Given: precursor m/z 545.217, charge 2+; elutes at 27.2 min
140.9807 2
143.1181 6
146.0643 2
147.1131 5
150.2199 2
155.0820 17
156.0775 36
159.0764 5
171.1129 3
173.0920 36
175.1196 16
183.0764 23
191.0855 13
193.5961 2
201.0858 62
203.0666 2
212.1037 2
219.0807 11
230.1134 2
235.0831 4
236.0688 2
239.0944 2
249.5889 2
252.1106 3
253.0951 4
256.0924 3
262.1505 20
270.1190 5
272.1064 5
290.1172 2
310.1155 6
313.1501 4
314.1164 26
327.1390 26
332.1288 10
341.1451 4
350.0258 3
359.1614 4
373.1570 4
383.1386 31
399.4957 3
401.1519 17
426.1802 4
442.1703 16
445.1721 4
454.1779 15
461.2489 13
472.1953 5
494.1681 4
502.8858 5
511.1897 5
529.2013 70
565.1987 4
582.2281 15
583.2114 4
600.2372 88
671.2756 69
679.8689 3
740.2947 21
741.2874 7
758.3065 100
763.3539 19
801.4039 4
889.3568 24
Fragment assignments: 156.08 -> y1 +H; 270.12 -> y2 +N; 327.14 -> y3 +G; 442.17 -> y4 +D; 529.20 -> y5 +S; 600.24 -> y6 +A; 671.28 -> y7 +A; 758.31 -> y8 +S; 889.36 -> y9 +M; 445.17 -> y9^2; 201.09 -> b2 +EA; 332.13 -> b3 +M; 252.11 -> y2-H2O; 253.10 -> y2-NH3; 310.12 -> y3-NH3; 511.19 -> y5-H2O; 582.23 -> y6-H2O; 583.21 -> y6-NH3; 740.29 -> y8-H2O; 741.29 -> y8-NH3; 183.08 -> b2-H2O; 314.12 -> b3-H2O; 401.15 -> b4-H2O; 472.20 -> b5-H2O; 173.09 -> a2; 159.08 -> int. SA; 191.09 -> int. MS-CO; 203.07 -> int. SD; 212.10 -> int. SAA-H2O; 219.08 -> int. MS; 230.11 -> int. SAA; 272.11 -> int. AMS-H2O; 290.12 -> int. AMS
Peptide call: EAMSAASDGNH
How sure: confident, 99%
Alternatives: nothing close
Modified residues: none | Intensity explained: 78% | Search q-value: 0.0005 | Specificity: one end was not made by the enzyme | Residues the ladder does not order: E1-A2

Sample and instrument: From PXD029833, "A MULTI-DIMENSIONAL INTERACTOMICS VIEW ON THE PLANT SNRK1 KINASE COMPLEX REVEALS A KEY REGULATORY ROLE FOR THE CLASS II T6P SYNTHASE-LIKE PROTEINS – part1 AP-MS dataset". Taxonomy: Arabidopsis thaliana. Digested with trypsin.